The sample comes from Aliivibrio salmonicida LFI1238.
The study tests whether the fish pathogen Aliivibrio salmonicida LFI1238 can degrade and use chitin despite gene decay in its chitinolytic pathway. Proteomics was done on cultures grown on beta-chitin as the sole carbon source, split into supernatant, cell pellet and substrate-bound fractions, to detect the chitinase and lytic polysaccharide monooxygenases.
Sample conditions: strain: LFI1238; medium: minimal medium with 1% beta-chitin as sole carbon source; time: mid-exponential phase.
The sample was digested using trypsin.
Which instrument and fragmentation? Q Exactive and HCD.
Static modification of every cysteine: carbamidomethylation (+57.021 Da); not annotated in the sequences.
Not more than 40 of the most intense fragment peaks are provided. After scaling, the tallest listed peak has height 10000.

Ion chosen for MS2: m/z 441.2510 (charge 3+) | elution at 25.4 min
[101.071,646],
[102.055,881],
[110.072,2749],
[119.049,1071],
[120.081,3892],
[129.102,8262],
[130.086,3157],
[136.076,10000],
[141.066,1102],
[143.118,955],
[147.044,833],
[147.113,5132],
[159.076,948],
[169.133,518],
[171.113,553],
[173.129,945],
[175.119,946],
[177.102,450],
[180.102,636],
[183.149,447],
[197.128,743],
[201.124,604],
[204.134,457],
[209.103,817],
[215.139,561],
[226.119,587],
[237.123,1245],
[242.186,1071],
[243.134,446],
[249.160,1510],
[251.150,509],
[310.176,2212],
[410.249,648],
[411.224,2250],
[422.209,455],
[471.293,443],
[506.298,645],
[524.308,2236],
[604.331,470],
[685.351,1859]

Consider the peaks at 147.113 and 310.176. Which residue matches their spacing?
A gap of 163.063 fits tyrosine (Y), residue mass 163.063.

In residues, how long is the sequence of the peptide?
A total of 11 residues.

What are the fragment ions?
y1 (147.113) | y2 (310.176) | y3 (411.224) | y4 (524.308) | b2 (242.186) | b6 (685.351) | y1-H2O (129.102) | y1-NH3 (130.086) | y4-H2O (506.298) | int LT-H2O (197.128) | int LT (215.139) | Imm-Y (136.076)

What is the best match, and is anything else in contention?
LKVNDDILTYK
Confidence in the match: very high, 99%

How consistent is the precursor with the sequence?
Using the theoretical m/z of 441.2502, one obtains an error of +1.7 ppm.

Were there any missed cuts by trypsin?
Cleavage was missed after K2, for a total of 1.

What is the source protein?
tRNA/tmRNA (uracil-C(5))-methyltransferase (trmA, B6ENT4), residues 172 to 182.

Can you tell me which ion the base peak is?
The peak at m/z 136.076 is the ion Imm-Y, which here means the immonium ion of tyrosine.